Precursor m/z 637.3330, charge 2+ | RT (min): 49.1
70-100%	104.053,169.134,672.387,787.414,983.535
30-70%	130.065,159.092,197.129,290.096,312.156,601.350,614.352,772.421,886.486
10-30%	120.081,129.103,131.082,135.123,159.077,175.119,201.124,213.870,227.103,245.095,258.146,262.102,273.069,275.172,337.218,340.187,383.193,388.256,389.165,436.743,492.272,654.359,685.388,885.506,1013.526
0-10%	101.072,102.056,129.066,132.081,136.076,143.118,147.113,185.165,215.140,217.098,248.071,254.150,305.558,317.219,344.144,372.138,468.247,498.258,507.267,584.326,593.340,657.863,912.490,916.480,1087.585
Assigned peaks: 290.096 (b2) | 614.352 (y5) | 159.092 (immonium W) | 772.421 (y7) | 885.506 (y8) | 389.165 (b3) | 685.388 (y6) | 262.102 (a2) | 388.256 (y3) | 275.172 (y2) | 340.187 (internal PEI) | 129.103 (y1-18) | 258.146 (y2-17) | 101.072 (immonium Q) | 468.247 (internal PEIQ) | 147.113 (y1) | 1087.585 (y10) | 102.056 (immonium E)
Call: WCVLSAPEIQK (confident, 99%)
Mods: none; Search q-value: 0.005; Protein's organism: Mus musculus; Precursor neutral mass: 1272.651 Da; Residues whose order the peaks leave open: P7-E8

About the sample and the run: Species sampled: Mus musculus. Sample details: treatment: pulsed SILAC heavy lysine diet. The digestion used trypsin. Precursor fragmentation: HCD.